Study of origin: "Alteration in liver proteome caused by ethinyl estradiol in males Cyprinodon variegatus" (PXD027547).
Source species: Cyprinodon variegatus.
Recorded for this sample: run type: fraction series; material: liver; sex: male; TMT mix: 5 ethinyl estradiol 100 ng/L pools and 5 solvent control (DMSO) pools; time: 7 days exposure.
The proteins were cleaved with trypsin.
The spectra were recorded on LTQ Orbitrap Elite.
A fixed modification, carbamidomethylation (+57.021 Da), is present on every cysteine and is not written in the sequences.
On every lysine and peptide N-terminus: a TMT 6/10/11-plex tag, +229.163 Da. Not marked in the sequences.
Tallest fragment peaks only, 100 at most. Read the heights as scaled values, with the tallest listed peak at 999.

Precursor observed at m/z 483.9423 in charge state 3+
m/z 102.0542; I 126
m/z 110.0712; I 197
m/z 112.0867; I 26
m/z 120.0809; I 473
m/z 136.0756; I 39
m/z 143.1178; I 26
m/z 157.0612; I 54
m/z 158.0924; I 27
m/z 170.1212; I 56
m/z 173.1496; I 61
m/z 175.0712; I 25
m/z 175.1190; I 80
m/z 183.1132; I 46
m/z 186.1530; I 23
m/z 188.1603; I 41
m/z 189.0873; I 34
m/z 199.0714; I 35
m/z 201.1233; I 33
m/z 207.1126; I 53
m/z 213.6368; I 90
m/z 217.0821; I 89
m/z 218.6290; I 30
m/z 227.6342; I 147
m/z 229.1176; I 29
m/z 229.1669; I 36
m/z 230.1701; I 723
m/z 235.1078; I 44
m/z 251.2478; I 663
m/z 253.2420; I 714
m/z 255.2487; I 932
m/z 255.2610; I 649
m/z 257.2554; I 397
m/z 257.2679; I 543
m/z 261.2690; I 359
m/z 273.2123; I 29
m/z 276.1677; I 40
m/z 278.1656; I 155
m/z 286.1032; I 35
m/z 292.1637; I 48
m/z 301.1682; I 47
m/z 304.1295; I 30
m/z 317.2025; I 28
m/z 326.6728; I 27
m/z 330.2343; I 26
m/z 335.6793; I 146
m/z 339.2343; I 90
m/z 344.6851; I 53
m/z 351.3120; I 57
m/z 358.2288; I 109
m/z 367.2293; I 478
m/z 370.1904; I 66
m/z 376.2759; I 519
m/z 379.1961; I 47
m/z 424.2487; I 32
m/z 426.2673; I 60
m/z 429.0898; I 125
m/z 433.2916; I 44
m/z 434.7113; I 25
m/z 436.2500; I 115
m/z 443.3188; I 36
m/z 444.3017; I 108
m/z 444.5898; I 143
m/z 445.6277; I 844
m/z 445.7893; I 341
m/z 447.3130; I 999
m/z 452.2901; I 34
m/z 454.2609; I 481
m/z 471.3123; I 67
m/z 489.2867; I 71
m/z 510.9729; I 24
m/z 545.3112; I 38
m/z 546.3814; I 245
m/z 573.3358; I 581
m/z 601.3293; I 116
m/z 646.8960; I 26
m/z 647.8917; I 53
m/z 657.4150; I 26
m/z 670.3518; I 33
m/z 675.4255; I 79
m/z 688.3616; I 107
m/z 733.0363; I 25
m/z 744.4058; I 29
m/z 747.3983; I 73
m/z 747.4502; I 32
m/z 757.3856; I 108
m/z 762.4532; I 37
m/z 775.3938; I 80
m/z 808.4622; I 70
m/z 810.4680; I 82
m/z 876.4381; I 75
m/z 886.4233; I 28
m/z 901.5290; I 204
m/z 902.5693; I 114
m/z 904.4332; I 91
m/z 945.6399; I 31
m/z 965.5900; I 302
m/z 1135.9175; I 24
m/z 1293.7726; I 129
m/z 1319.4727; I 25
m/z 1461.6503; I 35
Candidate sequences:
1) HSFSSEVAK: 99%
Molecular formula: C59[13C]8H106N14[15N]2O19 | Calculated mass: 1448.8029 Da | Mass error: +1.5 ppm | Cleavages seen: 8 of 8 | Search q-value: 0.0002 | Protein match: Protein disulfide-isomerase A4 (A0A3Q2CL01) | Residues: 330-338 | Protein's organism: Cyprinodon variegatus
Labelled peaks:
m/z 102.0542: Imm-E
m/z 110.0712: Imm-H
m/z 120.0809: Imm-F
m/z 218.6290: b2-H2O++
m/z 227.6342: b2++
m/z 230.1701: cleaved tag
m/z 292.1637: b3-H2O++
m/z 301.1682: b3++
m/z 335.6793: b4-H2O++
m/z 339.2343: a1
m/z 344.6851: b4++
m/z 367.2293: b1
m/z 376.2759: y1
m/z 379.1961: b5-H2O++
m/z 426.2673: a2
m/z 436.2500: b2-H2O
m/z 447.3130: y2
m/z 454.2609: b2
m/z 546.3814: y3
m/z 573.3358: a3
m/z 601.3293: b3
m/z 657.4150: y4-H2O
m/z 670.3518: b4-H2O
m/z 675.4255: y4
m/z 688.3616: b4
m/z 747.3983: a5
m/z 757.3856: b5-H2O
m/z 762.4532: y5
m/z 775.3938: b5
m/z 876.4381: a6
m/z 886.4233: b6-H2O
m/z 904.4332: b6